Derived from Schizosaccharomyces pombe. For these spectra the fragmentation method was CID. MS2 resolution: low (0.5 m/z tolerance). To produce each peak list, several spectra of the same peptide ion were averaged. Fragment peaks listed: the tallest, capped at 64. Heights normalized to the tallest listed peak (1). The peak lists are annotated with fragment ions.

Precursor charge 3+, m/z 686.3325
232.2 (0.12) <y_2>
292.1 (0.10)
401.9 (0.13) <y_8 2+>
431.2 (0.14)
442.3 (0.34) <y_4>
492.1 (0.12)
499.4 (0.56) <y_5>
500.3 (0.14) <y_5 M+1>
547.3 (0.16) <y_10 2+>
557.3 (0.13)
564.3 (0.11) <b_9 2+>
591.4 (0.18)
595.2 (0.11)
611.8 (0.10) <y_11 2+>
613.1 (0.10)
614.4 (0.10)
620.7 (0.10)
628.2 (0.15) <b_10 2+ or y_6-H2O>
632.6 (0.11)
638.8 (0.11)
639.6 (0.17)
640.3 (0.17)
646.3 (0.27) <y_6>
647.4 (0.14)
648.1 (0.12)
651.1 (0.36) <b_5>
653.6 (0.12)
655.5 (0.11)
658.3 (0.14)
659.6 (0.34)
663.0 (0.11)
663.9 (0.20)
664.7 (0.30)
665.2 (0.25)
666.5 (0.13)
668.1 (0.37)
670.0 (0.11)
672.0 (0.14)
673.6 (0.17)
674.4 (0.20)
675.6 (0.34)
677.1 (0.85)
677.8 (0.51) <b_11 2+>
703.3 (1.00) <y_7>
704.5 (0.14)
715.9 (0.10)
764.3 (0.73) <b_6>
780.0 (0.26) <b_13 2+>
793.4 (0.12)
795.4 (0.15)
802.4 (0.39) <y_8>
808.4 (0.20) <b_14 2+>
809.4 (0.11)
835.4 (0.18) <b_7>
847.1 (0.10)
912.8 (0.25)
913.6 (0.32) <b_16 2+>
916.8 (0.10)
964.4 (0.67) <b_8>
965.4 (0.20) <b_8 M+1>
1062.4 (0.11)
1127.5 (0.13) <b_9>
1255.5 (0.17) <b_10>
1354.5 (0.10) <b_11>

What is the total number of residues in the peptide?
Its length is 18 residues.

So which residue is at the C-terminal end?
Arginine (R).

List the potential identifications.
FM(ox)QDLIAEYQVGM(ox)GPLGR
P(correct): 99%
Could also be: -

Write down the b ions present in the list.
b5, b6, b7, b8, b9, b10, b11, b13, b14 and b16.

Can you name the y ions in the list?
y2, y4, y5, y6, y7, y8, y10 and y11.